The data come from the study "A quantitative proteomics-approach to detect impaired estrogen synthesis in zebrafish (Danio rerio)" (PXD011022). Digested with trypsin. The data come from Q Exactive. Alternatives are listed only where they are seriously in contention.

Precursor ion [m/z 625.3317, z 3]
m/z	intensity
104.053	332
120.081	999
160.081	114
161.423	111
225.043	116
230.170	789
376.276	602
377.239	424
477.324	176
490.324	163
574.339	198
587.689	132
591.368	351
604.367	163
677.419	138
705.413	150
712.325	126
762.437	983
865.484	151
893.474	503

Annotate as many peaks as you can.
y1 = 376.276 | y2 = 477.324 | y3 = 591.368 | b1 = 377.239 | b2 = 490.324 | b3 = 604.367 | b4 = 705.413 | b5 = 762.437 | b6 = 893.474 | y3-17 = 574.339 | a4 = 677.419 | a6 = 865.484 | imm M = 104.053 | imm F = 120.081 | intact tag = 230.170

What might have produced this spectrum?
{"[TMT6plex]-FINTGMFDGANTK[TMT6plex]": "99%"}

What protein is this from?
Epidermal retinol dehydrogenase 2 (sdr16c5b, Q7SZ49), residues 221 to 233.

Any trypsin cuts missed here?
No missed cleavages.

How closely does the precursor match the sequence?
theoretical_mz=625.3343; error=-4.1 ppm.

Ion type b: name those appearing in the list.
b1, b2, b3, b4, b5 and b6.